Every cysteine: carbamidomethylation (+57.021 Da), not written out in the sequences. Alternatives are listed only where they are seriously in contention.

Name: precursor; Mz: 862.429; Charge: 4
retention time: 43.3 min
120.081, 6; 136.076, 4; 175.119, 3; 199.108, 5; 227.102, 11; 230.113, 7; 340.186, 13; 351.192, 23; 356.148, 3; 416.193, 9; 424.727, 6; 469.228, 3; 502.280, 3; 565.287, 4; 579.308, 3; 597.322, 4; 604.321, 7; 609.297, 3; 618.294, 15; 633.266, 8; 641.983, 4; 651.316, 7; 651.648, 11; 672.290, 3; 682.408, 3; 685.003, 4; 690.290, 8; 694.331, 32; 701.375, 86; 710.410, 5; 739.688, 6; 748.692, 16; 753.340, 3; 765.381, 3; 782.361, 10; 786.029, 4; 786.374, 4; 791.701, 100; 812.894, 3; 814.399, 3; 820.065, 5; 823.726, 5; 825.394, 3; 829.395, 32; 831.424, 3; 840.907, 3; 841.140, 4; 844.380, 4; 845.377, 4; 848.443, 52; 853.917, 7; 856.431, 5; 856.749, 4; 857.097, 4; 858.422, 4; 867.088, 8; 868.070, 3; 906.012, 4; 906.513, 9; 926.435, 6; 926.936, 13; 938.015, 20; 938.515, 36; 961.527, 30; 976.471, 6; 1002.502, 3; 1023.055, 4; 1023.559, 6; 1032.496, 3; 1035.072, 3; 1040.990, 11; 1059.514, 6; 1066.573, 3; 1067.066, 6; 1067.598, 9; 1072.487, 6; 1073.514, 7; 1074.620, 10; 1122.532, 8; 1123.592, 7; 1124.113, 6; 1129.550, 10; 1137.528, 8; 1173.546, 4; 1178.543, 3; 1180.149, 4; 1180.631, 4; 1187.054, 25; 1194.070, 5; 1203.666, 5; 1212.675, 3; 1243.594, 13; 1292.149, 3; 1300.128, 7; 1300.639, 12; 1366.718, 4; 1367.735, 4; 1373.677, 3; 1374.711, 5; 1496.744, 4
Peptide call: TQYEHSVQINRGSSHQVEYEILFPGCVLR 90%
Mods: only the fixed ones
Formula: C151H232N44O47S
Calculated monoisotopic mass: 3445.6837 Da
Precursor neutral mass: 3445.687 Da
Residues the ladder does not order: T1-Q2, Y3-V7, Q8-Q16, G25-L28
Fragment assignments:
120.081 → immonium F
136.076 → immonium Y
175.119 → y1
230.113 → b2
351.192 → y6 2+
424.727 → y7 2+
604.321 → y5
618.294 → b16 3+
651.316 → b17 3+
651.648 → b17 3+ M+1
694.331 → b18 3+
701.375 → y6
748.692 → b19 3+
791.701 → b20 3+
829.395 → b21 3+
831.424 → y7-NH3
845.377 → b7
848.443 → y7
867.088 → b22 3+
926.936 → b16 2+
961.527 → y8
976.471 → b17 2+
1040.990 → b18 2+
1074.620 → y9
1122.532 → b19 2+
1178.543 → b20-NH3 2+
1187.054 → b20 2+
1203.666 → y10
1243.594 → b21 2+
1300.128 → b22 2+
1300.639 → b22 2+ M+1
1366.718 → y11
1373.677 → b23 2+

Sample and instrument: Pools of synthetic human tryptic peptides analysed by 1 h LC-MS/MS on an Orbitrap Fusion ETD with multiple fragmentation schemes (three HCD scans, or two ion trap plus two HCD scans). Experimental condition: run type: standard. Precursors were fragmented using HCD. Origin: chemical peptide synthesis.